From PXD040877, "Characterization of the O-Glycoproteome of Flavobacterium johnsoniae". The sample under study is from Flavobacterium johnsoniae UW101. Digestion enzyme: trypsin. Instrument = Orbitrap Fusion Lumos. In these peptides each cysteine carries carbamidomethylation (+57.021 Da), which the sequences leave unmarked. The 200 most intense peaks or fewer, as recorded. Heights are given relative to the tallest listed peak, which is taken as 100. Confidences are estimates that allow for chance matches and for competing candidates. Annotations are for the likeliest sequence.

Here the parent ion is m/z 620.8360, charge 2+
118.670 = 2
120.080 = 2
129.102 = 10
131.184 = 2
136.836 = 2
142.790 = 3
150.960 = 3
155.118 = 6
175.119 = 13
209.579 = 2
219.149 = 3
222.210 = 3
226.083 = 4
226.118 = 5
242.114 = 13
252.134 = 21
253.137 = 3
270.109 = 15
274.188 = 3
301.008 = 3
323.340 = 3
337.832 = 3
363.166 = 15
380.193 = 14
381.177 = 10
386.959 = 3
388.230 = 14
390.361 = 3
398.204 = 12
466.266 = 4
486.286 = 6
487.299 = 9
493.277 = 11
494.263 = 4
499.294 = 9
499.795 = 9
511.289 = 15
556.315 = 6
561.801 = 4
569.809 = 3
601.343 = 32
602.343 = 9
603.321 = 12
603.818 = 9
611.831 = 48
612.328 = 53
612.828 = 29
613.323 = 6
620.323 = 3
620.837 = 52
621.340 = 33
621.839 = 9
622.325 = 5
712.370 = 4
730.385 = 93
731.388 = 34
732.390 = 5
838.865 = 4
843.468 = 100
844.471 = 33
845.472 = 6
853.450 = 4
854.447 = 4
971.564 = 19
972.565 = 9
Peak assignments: y1 175.119; a2 242.114; b2 270.109; y2 274.188; b3-H2O 380.193; b3-NH3 381.177; y3 388.230; b3 398.204; y8++ 486.286; y4 487.299; b4-H2O 493.277; b4-NH3 494.263; b4 511.289; y5 601.343; y5 isotope 602.343; parent-H2O++ 611.831; parent-NH3++ 612.328; parent-NH3++ isotope 612.828; parent++ 620.837; parent++ isotope 621.340; parent++ 2nd isotope 621.839; y6-H2O 712.370; y6 730.385; y6 isotope 731.388; y6 2nd isotope 732.390; y7 843.468; y7 isotope 844.471; y7 2nd isotope 845.472; b7 853.450; b7 isotope 854.447; y8 971.564; y8 isotope 972.565
Potential peptides:
- [Delta:H(2)C(2)]-ENKLENVNVR	0.65
Measured neutral mass: 1239.657 Da